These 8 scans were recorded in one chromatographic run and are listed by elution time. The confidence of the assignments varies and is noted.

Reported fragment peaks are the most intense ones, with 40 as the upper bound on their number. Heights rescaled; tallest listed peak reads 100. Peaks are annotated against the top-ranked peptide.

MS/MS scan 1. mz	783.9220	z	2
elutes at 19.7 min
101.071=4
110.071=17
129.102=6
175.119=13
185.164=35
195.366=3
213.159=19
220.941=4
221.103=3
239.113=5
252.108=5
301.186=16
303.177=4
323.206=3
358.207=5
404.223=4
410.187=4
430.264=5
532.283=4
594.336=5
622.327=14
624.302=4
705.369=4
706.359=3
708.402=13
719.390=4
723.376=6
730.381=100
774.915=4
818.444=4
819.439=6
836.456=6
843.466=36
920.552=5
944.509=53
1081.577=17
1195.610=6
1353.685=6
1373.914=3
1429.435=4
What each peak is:
- 175.119: y1+
- 303.177: y3+
- 404.223: y4+
- 532.283: y5+
- 730.381: y7+
- 843.466: y8+
- 944.509: y9+
- 1081.577: y10+
- 1195.610: y11+
- 1353.685: y13+
- 213.159: b2+
- 622.327: b6+
- 723.376: b7+
- 836.456: b8+
- 705.369: b7-H2O+
- 706.359: b7-NH3+
- 818.444: b8-H2O+
- 819.439: b8-NH3+
- 185.164: a2+
- 594.336: a6+
- 774.915: precursor-NH3++
- 221.103: internal-HT-H2O
- 239.113: internal-HT
- 252.108: internal-NH
- 101.071: Imm-Q
- 110.071: Imm-H
Assignment: VIGTNHTLPTQTAGR as its M+1 isotope
ID confidence: confident
Matched intensity: 83% | Bonds covered: 10 of 14

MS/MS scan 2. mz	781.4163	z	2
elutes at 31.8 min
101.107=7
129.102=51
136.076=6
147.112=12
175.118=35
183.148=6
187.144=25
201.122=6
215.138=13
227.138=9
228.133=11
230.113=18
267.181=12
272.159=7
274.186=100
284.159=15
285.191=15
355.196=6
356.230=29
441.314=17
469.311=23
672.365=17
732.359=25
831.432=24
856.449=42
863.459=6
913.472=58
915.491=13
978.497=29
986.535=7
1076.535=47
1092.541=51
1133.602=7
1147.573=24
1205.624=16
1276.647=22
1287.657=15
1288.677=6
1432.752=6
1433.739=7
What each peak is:
- 175.118: y1+
- 274.186: y2+
- 732.359: y6+
- 831.432: y7+
- 978.497: y8+
- 1092.541: y9+
- 1205.624: y10+
- 1276.647: y11+
- 1432.752: y13+
- 285.191: b3+
- 356.230: b4+
- 469.311: b5+
- 1287.657: b12+
- 267.181: b3-H2O+
- 101.107: a1+
- 441.314: a5+
- 201.122: internal-VT
- 228.133: internal-IN
Assignment: KGVAINFVTNQDVR as its M+1 isotope
ID confidence: fairly confident
Matched intensity: 52% | Bonds covered: 9 of 13

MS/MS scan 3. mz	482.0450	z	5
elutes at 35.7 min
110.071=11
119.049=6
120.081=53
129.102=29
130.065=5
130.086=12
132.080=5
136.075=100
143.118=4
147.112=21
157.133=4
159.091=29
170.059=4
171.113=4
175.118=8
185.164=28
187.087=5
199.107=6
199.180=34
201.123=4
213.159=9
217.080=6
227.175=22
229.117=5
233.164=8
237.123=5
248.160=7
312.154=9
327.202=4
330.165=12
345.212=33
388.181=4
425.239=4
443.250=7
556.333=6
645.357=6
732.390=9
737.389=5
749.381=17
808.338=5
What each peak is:
- 147.112: y1+
- 248.160: y2+
- 345.212: y3+
- 645.357: y6+
- 732.390: y7+
- 227.175: b2+
- 556.333: b5+
- 129.102: y1-H2O+
- 130.086: y1-NH3+
- 327.202: y3-H2O+
- 199.180: a2+
- 171.113: internal-PT-CO
- 199.107: internal-PT
- 201.123: internal-ID-CO
- 217.080: internal-DT
- 229.117: internal-ID
- 312.154: internal-IDT-H2O
- 330.165: internal-IDT
- 388.181: internal-SGKD
- 443.250: internal-IIDT
- 110.071: Imm-H
- 120.081: Imm-F
- 136.075: Imm-Y
- 159.091: Imm-W
Assignment: IIIDTYGGWGAHGGGAFSGKDPTK as its M+1 isotope
ID confidence: fairly confident
Matched intensity: 78% | Bonds covered: 7 of 23

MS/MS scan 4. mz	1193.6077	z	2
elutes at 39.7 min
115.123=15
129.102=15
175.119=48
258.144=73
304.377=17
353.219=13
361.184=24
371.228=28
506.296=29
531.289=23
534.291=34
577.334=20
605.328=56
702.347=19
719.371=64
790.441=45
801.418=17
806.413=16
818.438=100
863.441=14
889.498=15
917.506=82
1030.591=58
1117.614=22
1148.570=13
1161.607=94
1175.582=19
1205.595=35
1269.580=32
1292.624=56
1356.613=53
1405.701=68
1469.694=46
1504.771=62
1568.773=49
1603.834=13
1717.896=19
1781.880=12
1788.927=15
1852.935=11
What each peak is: no ion series assigned
Assignment: none found

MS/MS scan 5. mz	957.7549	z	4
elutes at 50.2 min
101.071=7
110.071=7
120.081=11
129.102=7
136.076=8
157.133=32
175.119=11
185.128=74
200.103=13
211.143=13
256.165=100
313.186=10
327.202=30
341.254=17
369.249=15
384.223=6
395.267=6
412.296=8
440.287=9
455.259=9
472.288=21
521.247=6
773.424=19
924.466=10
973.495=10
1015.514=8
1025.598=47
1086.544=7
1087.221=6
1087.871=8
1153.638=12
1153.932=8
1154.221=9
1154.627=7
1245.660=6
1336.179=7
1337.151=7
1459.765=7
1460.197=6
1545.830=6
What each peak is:
- 175.119: y1+
- 472.288: y4+
- 1025.598: y9+
- 1153.638: y10+
- 1545.830: y14+
- 773.424: y14++
- 973.495: y18++
- 1336.179: y25++
- 1087.221: y31+++
- 185.128: b2+
- 256.165: b3+
- 369.249: b4+
- 440.287: b5+
- 455.259: y4-NH3+
- 157.133: a2+
- 341.254: a4+
- 200.103: internal-AQ
- 211.143: internal-PI
- 313.186: internal-LAQ
- 327.202: internal-AALA
- 384.223: internal-ALAQ
- 101.071: Imm-Q
- 110.071: Imm-H
- 120.081: Imm-F
Assignment: LAALAQAGTIFVTTHDSIAVGEDGPTHQPIETIPSLR as its M+1 isotope
ID confidence: fairly confident
Matched intensity: 81% | Bonds covered: 12 of 36

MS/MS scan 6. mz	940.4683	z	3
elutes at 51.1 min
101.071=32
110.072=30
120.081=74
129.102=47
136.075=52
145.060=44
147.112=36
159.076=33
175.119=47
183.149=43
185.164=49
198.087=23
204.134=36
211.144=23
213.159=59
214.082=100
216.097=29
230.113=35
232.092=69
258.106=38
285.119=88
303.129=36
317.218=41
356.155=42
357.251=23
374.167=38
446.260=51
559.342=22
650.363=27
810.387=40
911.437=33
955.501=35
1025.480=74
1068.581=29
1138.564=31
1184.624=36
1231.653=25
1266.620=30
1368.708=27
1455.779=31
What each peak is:
- 147.112: y1+
- 204.134: y2+
- 317.218: y3+
- 446.260: y4+
- 559.342: y5+
- 955.501: y9+
- 1068.581: y10+
- 1231.653: y11+
- 1368.708: y12+
- 145.060: b2+
- 232.092: b3+
- 303.129: b4+
- 374.167: b5+
- 129.102: y1-H2O+
- 214.082: b3-H2O+
- 285.119: b4-H2O+
- 356.155: b5-H2O+
- 159.076: internal-SA
- 198.087: internal-GSA-H2O
- 216.097: internal-GSA
- 230.113: internal-TQ
- 258.106: internal-AAD
- 101.071: Imm-Q
- 110.072: Imm-H
- 136.075: Imm-Y
Assignment: SGSAADTQALTGYVQHYLGMHAIELGK as its M+1 isotope
ID confidence: confident
Matched intensity: 63% | Bonds covered: 13 of 26

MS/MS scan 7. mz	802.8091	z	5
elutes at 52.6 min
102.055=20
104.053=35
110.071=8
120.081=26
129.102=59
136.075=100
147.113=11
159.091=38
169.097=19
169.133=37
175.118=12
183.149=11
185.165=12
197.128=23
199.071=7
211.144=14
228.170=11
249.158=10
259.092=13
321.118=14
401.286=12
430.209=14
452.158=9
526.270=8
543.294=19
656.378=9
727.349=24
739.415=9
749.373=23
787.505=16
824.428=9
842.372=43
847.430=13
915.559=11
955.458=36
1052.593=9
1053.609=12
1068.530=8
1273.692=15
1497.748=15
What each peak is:
- 147.113: y1+
- 526.270: y5+
- 727.349: y8+
- 842.372: y9+
- 955.458: y10+
- 1068.530: y11+
- 1497.748: y15+
- 749.373: y15++
- 847.430: y17++
- 228.170: b2+
- 739.415: b14++
- 129.102: y1-H2O+
- 211.144: b2-NH3+
- 169.097: internal-PA
- 169.133: internal-VP-CO
- 197.128: internal-VP
- 259.092: internal-EE
- 430.209: internal-PAFN
- 543.294: internal-PAFNI
- 656.378: internal-PAFNII
- 102.055: Imm-E
- 104.053: Imm-M
- 110.071: Imm-H
- 120.081: Imm-F
- 136.075: Imm-Y
Assignment: KVPLYEHIAALAGNSSEEMYLPVPAFNIIN(+0.98)GGSHAGNK
ID confidence: fairly confident
Matched intensity: 75% | Bonds covered: 10 of 37

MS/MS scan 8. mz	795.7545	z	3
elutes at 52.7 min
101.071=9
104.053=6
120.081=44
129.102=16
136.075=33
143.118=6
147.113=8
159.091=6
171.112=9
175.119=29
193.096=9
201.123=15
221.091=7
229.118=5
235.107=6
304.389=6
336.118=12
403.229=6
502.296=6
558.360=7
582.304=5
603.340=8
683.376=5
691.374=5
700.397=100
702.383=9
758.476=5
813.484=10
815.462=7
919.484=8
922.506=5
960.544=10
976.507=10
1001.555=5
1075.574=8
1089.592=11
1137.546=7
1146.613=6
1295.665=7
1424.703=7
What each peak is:
- 175.119: y1+
- 403.229: y3+
- 502.296: y4+
- 603.340: y5+
- 700.397: y6+
- 813.484: y7+
- 960.544: y8+
- 1075.574: y9+
- 1295.665: y11+
- 691.374: b6+
- 919.484: b8+
- 976.507: b9+
- 1089.592: b10+
- 1146.613: b11+
- 1424.703: b13+
- 683.376: y6-NH3+
- 143.118: internal-GI-CO
- 171.112: internal-GI
- 193.096: internal-GY-CO
- 201.123: internal-LS
- 221.091: internal-GY
- 229.118: internal-VE
- 235.107: internal-AY
- 336.118: internal-GYD
- 101.071: Imm-Q
- 120.081: Imm-F
- 136.075: Imm-Y
Assignment: KLSAYQVEGIGYDFIPTVLDR as its M+1 isotope
ID confidence: confident
Matched intensity: 81% | Bonds covered: 13 of 20

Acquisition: Source organism: Prorocentrum donghaiense. Trypsin digestion, Strata-X C18 desalting, high-pH reversed-phase fractionation into 10 fractions, each analysed twice by nano-LC-MS/MS on a Q Exactive HF, data-dependent top-30 acquisition, label-free. Proteolytic enzyme: trypsin. MS instrument: Q Exactive HF | fragmentation: HCD.